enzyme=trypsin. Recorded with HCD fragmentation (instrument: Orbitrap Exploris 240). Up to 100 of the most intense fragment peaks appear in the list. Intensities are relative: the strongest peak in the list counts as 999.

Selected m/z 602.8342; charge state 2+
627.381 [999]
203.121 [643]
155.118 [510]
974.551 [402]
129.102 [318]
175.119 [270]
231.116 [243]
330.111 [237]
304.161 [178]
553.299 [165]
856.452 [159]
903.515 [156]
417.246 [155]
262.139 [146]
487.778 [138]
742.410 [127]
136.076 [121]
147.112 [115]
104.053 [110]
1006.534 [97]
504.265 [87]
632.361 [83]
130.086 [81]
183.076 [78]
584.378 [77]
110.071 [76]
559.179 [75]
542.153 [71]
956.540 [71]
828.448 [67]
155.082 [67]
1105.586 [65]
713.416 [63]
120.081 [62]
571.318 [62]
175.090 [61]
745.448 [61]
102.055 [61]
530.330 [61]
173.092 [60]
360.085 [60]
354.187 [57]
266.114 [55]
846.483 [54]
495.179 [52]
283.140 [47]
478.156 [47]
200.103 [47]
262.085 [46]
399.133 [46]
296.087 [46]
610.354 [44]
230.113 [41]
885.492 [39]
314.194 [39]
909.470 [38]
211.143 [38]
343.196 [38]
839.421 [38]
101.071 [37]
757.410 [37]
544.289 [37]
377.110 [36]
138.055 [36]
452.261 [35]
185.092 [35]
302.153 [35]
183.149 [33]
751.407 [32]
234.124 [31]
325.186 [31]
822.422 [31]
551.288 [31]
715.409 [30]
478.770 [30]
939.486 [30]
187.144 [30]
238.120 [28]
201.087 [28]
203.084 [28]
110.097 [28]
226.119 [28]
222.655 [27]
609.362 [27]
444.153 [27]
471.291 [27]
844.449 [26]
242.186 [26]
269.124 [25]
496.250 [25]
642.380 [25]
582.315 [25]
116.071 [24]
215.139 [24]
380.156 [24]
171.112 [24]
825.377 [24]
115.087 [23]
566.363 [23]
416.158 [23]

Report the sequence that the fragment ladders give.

Precursor m/z = 602.8342, charge = 2+, neutral mass = 1203.654 Da.

y ladder (C-terminus first), start = water + proton (19.018):
y1 147.112: +128.094 = K
y2 262.139: +115.027 = D
y4 504.265: +242.126 = possibly E + L/I, or K + N (order not shown)
y5 632.361: +128.096 = K
y6 745.448: +113.087 = L/I
y8 903.515: +158.067 = possibly A + S, or G + T (order not shown)
y9 974.551: +71.036 = A
y10 1105.586: +131.035 = M
Beyond the last y ion, up to the whole peptide (MH+): 99.08 = V

b ions, from the N-terminus, starting at a proton (1.007):
b2 231.116: +230.109 = possibly E + T, or M + V (order not shown)
b3 302.153: +71.037 = A

Together the steps give VMA[158.067 Da]LK[242.126 Da]DK, with each open stretch written as its mass. L stands for leucine or isoleucine, which have the same mass.

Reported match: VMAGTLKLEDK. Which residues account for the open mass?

GT weighs 158.069, for the gap of 158.067.
LE weighs 242.127, for the gap of 242.126.
Peptide mass: 1203.653 Da (calculated).

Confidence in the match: 99%
What each peak is:
147.112: y1
262.139: y2
504.265: y4
632.361: y5
745.448: y6
903.515: y8
452.261: y8^2
974.551: y9
487.778: y9^2
1105.586: y10
553.299: y10^2
231.116: b2
302.153: b3
129.102: y1-18
130.086: y1-17
956.540: y9-18
478.770: y9-18^2
544.289: y10-18^2
203.121: a2
230.113: int. AGT
343.196: int. AGTL
102.055: immonium E
104.053: immonium M